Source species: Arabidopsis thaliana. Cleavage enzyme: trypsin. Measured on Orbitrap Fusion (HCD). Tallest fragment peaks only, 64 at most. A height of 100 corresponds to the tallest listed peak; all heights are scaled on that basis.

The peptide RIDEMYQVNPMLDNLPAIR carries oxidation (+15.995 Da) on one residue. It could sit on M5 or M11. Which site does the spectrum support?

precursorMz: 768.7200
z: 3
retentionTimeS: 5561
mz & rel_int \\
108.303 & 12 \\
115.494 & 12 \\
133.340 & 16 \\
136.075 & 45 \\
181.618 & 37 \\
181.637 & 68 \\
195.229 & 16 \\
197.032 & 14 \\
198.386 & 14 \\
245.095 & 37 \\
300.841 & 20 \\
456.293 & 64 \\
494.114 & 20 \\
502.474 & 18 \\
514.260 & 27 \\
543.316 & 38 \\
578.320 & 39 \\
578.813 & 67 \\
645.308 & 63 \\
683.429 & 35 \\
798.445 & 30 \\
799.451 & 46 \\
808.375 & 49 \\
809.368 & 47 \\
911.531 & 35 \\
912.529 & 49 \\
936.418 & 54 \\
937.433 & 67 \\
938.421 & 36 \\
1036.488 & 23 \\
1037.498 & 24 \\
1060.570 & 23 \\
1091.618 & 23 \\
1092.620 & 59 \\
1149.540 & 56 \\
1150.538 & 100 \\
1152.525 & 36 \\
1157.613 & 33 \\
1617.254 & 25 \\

The observation of b5 at 645.308, b7 at 936.418 and b9 at 1149.540 is consistent with M11 and inconsistent with M5. The modification resides on M11; written in full, RIDEMYQVNPM(+15.99)LDNLPAIR.

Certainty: secure
Peak labels:
136.075: immonium Y
456.293: y4
514.260: b4
578.320: y10^2+
645.308: b5
683.429: y6
798.445: y7
808.375: b6
911.531: y8
936.418: b7
1091.618: y10-64
1149.540: b9